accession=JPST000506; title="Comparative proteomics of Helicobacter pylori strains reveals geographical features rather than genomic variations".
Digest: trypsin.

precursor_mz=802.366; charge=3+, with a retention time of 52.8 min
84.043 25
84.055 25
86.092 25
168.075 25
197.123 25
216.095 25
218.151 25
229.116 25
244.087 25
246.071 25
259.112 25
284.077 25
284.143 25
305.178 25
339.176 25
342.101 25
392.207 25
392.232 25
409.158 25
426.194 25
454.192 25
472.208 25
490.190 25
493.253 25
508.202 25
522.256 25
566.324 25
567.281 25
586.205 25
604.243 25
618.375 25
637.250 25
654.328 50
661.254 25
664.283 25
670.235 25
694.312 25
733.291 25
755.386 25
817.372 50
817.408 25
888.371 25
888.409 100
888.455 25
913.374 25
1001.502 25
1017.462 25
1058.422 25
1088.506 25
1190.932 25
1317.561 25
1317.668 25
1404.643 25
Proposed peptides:
1. ELDNLSEESGNESIAYDFSSAK | 90%
Mods: none
Monoisotopic mass: 2404.0554 Da
Backbone bonds with an ion: 8 of 21
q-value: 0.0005
Protein's organism: Helicobacter pylori
Observed mass: 2404.076 Da
Order taken from the database: E1-N4, L5-E12, Y16-F18, A21-K22
Ion assignments: 888.409 = y8; 817.372 = y7; 84.043 = immonium E-H2O; 218.151 = y2; 305.178 = y3; 392.207 = y4; 454.192 = b4-H2O; 472.208 = b4; 522.256 = y5-NH3; 567.281 = b5-H2O; 913.374 = b8-NH3; 1001.502 = y9; 1088.506 = y10; 1317.561 = b12